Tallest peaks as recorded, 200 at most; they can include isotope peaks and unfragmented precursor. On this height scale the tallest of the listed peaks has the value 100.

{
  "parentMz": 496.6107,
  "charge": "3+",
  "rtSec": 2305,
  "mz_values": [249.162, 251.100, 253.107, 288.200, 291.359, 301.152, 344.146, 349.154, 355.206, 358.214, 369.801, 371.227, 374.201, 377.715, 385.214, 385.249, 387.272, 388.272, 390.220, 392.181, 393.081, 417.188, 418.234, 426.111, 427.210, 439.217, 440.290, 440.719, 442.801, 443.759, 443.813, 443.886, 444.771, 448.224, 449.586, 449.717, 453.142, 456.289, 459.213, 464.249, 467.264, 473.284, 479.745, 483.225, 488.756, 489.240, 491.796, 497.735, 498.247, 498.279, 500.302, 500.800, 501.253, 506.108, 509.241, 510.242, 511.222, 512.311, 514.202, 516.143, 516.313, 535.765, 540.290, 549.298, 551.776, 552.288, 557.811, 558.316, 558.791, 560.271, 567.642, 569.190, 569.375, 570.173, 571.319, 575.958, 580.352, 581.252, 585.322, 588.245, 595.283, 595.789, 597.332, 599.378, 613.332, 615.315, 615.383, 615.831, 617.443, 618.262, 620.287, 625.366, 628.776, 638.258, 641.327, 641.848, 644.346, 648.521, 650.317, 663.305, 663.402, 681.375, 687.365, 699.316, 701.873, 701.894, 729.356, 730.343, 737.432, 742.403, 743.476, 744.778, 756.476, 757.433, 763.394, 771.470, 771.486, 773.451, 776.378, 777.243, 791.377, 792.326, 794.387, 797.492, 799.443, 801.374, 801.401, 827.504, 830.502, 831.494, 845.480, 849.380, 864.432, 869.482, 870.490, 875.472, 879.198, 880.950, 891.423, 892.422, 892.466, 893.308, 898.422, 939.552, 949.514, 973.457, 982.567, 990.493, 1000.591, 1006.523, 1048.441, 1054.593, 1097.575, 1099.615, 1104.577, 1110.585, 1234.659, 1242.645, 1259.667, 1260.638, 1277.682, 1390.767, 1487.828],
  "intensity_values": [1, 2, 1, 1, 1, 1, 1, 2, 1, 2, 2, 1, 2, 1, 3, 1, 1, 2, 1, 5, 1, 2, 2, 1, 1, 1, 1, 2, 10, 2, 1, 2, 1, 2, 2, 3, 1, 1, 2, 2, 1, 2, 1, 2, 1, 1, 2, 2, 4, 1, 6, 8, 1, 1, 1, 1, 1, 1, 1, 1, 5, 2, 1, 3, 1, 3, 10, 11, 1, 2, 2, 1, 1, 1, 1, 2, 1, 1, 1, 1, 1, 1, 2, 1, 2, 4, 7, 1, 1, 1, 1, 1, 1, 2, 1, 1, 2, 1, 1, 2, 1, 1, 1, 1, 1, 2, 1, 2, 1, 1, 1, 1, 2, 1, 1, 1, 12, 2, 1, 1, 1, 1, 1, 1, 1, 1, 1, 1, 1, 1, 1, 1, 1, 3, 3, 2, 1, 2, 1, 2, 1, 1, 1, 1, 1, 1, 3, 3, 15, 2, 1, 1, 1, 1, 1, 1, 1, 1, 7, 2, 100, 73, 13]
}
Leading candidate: PLYDLDRVEVLR (high, 99%)
PTMs: none
Molecular formula: C67H110N18O20
Calculated mass: 1486.8144 Da
Mass error: -2.8 ppm
Share of listed intensity explained: 55%
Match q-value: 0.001
Protein: TonB-dependent receptor (CCNA_02048, A0A0H3C9P0)
Position in protein: 136-147
Taxon: Caulobacter vibrioides
Specificity: one end was not made by the enzyme
Peak labels: 288.20 -> y2 +LR, 387.27 -> y3 +V, 516.31 -> y4 +E, 615.38 -> y5 +V, 771.49 -> y6 +R, 443.76 -> y7++ +D, 500.30 -> y8++ +L, 557.81 -> y9++ +D, 1277.68 -> y10 +Y, 1390.77 -> y11 +L, 374.20 -> b3 +PLY, 489.24 -> b4 +D, 869.48 -> y7-NH3, 982.57 -> y8-NH3, 549.30 -> y9-NH3++, 1259.67 -> y10-H2O, 687.37 -> y11-NH3++, 1487.83 -> prec, 344.15 -> int(DLD), 392.18 -> int(LYD), 558.32 -> y9++ M+1, 870.49 -> y7-NH3 M+1

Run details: Organism(s): Caulobacter vibrioides NA1000. Sample details: strain: NA1000; material: whole cells. Digest: trypsin. Acquired on timsTOF Pro.